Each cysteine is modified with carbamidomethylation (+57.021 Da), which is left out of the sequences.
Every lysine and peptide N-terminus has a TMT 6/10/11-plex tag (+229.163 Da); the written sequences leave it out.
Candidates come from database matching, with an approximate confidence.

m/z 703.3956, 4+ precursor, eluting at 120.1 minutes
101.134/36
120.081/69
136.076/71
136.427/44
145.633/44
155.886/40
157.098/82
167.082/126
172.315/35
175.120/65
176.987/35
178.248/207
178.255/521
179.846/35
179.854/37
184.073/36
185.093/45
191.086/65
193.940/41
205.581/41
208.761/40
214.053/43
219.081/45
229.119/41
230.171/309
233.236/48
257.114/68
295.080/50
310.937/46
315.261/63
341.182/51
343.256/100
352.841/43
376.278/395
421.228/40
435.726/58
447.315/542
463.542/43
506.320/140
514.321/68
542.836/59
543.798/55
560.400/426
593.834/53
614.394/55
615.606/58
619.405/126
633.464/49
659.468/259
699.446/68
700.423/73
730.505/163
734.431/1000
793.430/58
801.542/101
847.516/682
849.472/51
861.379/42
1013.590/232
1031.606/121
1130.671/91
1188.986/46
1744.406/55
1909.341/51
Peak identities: 136.076 immonium Y | 157.098 int(VG) | 167.082 int(PS-H2O) | 185.093 int(PS) | 191.086 int(M[Oxidation]A-CO) | 219.081 int(M[Oxidation]A) | 229.119 int(LD) | 230.171 whole tag | 295.080 int(M[Oxidation]M[Oxidation]) | 315.261 a1 | 341.182 int(PSVG) | 343.256 b1 | 376.278 y1 | 447.315 y2 | 506.320 b2 | 560.400 y3 | 619.405 b3 | 659.468 y4 | 730.505 y5 | 734.431 b4 | 801.542 y6 | 847.516 b5 | 1013.590 b7-H2O | 1031.606 b7 | 1130.671 b8
Best match: IYLDLPSVGATENLM[Oxidation]M[Oxidation]AAVLAK
Assignment confidence: 0.99
PTMs: oxidation on M15 and oxidation on M16 | Calculated monoisotopic mass: 2809.5375 Da | Explained intensity: 68% | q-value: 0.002 | Protein: UDP-N-acetylglucosamine 1-carboxyvinyltransferase (murA, B8FT54) | Protein positions: 158-179 | Taxon: Desulfitobacterium hafniense | Order taken from the database: P6-S7, G9-M16

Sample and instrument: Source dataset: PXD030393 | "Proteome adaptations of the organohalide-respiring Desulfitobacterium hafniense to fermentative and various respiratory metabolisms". Species of origin: Desulfitobacterium hafniense DCB-2. The sample: strain: DCB-2; material: cells; extract: OFF-Gel peptide fraction; fraction: 02. Proteins were proteolysed with trypsin. Tandem mass spectra were obtained on Orbitrap Fusion Lumos by means of HCD fragmentation.